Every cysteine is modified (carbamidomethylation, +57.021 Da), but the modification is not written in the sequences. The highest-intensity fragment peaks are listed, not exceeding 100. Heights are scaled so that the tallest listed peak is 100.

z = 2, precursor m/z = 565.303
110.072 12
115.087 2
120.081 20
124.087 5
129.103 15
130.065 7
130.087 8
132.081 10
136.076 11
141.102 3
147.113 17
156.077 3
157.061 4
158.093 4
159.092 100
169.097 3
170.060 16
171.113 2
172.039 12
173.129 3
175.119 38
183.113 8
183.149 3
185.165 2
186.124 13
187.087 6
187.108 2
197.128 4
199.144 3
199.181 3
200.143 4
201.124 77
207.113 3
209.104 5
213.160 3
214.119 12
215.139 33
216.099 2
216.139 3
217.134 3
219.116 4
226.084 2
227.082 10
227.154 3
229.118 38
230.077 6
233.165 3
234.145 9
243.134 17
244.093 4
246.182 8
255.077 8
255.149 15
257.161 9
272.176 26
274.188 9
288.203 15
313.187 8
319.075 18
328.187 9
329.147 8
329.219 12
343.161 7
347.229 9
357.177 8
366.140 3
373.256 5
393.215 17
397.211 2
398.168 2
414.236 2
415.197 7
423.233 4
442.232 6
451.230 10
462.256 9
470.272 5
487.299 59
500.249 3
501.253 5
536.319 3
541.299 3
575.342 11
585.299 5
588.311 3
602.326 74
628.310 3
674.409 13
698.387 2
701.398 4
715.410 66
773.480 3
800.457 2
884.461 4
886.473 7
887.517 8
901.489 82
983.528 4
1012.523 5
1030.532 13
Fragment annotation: 175.119 is y1 +R | 274.188 is y2 +V | 373.256 is y3 +V | 487.299 is y4 +N | 602.326 is y5 +D | 715.410 is y6 +I | 901.489 is y7 +W | 1030.532 is y8 +E | 229.118 is b2 +VE | 415.197 is b3 +W | 158.093 is y1-NH3 | 257.161 is y2-NH3 | 470.272 is y4-NH3 | 585.299 is y5-NH3 | 698.387 is y6-NH3 | 884.461 is y7-NH3 | 1012.523 is y8-H2O | 201.124 is a2 | 186.124 is int. NV-CO | 199.144 is int. VV | 214.119 is int. NV | 230.077 is int. DN | 313.187 is int. NVV | 329.147 is int. DNV | 343.161 is int. IDN | 442.232 is int. IDNV | 159.092 is Imm-W
ID: VEWIDNVVR
How sure: very high, 99%
Not ruled out: none found
Modifications: none | Molecular formula: C51H80N14O15 | Calculated mass: 1128.5928 Da | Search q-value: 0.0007 | Measured neutral mass: 1128.591 Da

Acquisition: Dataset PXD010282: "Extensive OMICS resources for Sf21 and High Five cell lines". Species in the dataset: Spodoptera frugiperda and Trichoplusia ni. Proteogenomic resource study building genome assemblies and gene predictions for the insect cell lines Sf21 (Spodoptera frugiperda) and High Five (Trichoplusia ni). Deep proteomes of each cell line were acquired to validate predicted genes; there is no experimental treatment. Conditions of this sample: strain: Sf21; material: cells; extract: tryptic peptides, high pH reversed-phase prefractionated; method: MaxQuant Andromeda peak list, HCD FTMS. Proteins were digested with trypsin. The peak lists were processed by MaxQuant, which moves fragments of known charge to their 1+ m/z.